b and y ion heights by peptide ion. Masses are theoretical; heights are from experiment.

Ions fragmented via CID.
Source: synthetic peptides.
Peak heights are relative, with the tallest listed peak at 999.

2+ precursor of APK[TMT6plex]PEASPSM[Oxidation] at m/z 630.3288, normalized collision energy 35
253.085 80 y2
350.138 599 y3
376.729 10 b5++
412.247 10 b6++
437.170 180 y4
455.763 60 b7++
504.290 80 b8++
508.207 110 y5
526.355 719 b3
546.284 50 y8++
547.806 320 b9++
594.810 60 y9++
623.408 20 b4
734.303 719 y7
752.450 120 b5
823.488 300 b6
910.520 999 b7
1007.572 10 b8
1091.560 20 y8
1094.604 60 b9

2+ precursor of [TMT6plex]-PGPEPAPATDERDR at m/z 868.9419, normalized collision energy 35
290.146 20 y2
384.244 70 b2
431.704 10 y7++
446.247 20 y3
480.231 10 y8++
481.297 20 b3
515.749 20 y9++
564.276 10 y10++
575.290 100 y4
610.340 490 b4
677.323 10 y12++
690.317 10 y5
707.393 20 b5
724.373 50 b12++
778.430 110 b6
781.886 999 b13++
791.364 130 y6
946.520 20 b8
959.454 20 y8
1047.567 30 b9
1127.544 170 y10
1162.594 539 b10
1291.637 90 b11
1353.639 10 y12
1447.738 30 b12
1562.765 280 b13

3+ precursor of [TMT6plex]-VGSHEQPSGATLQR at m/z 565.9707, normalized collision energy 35
303.178 20 y2
305.679 110 b4++
370.200 310 b5++
415.230 270 y8++
416.262 40 y3
434.230 999 b6++
473.292 50 b3
479.259 20 y9++
482.756 50 b7++
517.309 100 y4
526.272 60 b8++
543.781 40 y10++
554.783 50 b9++
588.346 30 y5
590.301 30 b10++
610.351 170 b4
640.825 20 b11++
645.368 100 y6
732.400 70 y7
739.394 170 b5
761.397 30 b13++
829.453 769 y8
867.452 130 b6
957.511 40 y9

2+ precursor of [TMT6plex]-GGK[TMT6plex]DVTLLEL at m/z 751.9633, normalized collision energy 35
458.287 60 b5++
487.313 40 y4
508.811 160 b6++
565.353 290 b7++
608.871 10 y9++
621.895 639 b8++
686.416 999 b9++
687.429 150 y6
816.498 60 b4
915.566 20 b5
1016.614 20 b6
1129.698 20 b7
1216.735 10 y9
1242.782 10 b8

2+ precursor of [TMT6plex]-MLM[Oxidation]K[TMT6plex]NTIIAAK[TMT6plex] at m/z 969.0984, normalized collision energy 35
376.276 375 y1
447.313 250 y2
518.350 250 y3
631.434 250 y4
745.946 125 b9++
959.609 999 y7
1419.847 250 b8
1561.921 125 b10

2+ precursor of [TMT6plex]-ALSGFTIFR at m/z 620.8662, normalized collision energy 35
175.119 70 y1
301.207 549 b1
322.187 60 y2
414.291 430 b2
435.271 110 y3
501.323 270 b3
536.319 120 y4
558.345 250 b4
683.388 50 y5
705.413 430 b5
740.409 370 y6
806.461 999 b6
827.441 959 y7
919.545 989 b7
940.525 969 y8
1066.613 709 b8

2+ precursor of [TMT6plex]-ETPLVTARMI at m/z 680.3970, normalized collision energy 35
263.142 30 y2
359.213 330 b1
402.244 70 y7++
419.243 20 y3
460.260 350 b2
490.281 70 y4
501.294 20 y9++
549.329 999 b8++
557.313 30 b3
591.328 130 y5
614.850 440 b9++
670.397 280 b4
690.397 70 y6
769.466 420 b5
803.481 30 y7
870.513 170 b6
900.534 709 y8
941.551 100 b7
1001.581 380 y9

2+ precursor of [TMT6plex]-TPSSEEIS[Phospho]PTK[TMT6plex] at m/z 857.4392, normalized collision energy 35
331.218 210 b1
376.276 500 y1
477.323 50 y2
515.303 30 b3
556.776 60 y7++
574.376 999 y3
600.292 10 y8++
602.335 40 b4
643.808 230 y9++
692.334 30 y10++
731.377 200 b5
741.375 70 y4
860.420 30 b6
973.504 100 b7
1112.544 30 y7
1140.502 30 b8
1199.576 30 y8
1286.608 130 y9
1338.603 40 b10
1383.661 120 y10

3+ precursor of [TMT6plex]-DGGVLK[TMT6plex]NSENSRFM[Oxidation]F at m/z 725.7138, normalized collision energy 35
345.197 333 b1
514.829 333 b6++
671.393 333 b5
679.888 999 b9++
915.972 999 y14++

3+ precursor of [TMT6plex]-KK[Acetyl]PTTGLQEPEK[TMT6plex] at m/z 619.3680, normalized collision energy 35
188.642 20 y1++
301.689 100 y3++
313.215 30 b3++
358.265 50 b1
363.739 10 b4++
366.210 30 y4++
376.276 330 y1
414.263 30 b5++
430.240 70 y5++
442.774 60 b6++
486.782 40 y6++
499.316 130 b7++
505.318 250 y2
515.293 170 y7++
528.371 230 b2
563.345 380 b8++
565.816 60 y8++
602.371 999 y3
625.423 10 b3
627.866 330 b9++
664.867 130 y10++
676.393 80 b10++
726.471 40 b4
731.414 210 y4
740.914 100 b11++
749.919 50 y11++
827.519 50 b5
859.472 80 y5
884.540 30 b6
972.556 20 y6
997.624 60 b7
1029.578 20 y7
1125.683 20 b8
1254.725 20 b9

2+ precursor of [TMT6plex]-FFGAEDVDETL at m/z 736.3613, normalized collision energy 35
233.150 115 y2
377.239 77 b1
477.219 115 y4
524.307 77 b2
652.366 115 b4
691.314 115 y6
781.408 231 b5
820.357 38 y7
896.435 192 b6
995.504 999 b7
1095.484 38 y10
1110.531 192 b8
1239.573 500 b9

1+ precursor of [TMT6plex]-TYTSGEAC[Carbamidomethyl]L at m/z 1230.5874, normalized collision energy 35
494.281 140 b2
595.329 190 b3
636.266 10 y6
682.361 200 b4
737.313 20 y7
739.382 170 b5
868.425 999 b6
900.377 50 y8
939.462 789 b7
1099.493 699 b8

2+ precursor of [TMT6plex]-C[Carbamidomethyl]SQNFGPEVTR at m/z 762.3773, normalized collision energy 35
276.167 90 y2
301.169 10 y5++
329.680 10 y6++
375.235 470 y3
390.201 470 b1
403.214 20 y7++
460.235 30 y8++
477.233 200 b2
504.278 40 y4
524.265 10 y9++
567.781 50 y10++
601.330 300 y5
605.291 390 b3
658.352 759 y6
719.334 839 b4
805.420 420 y7
866.403 979 b5
919.463 440 y8
923.424 999 b6
1020.477 30 b7
1047.522 260 y9
1134.554 819 y10
1149.520 869 b8
1248.588 280 b9
1349.636 390 b10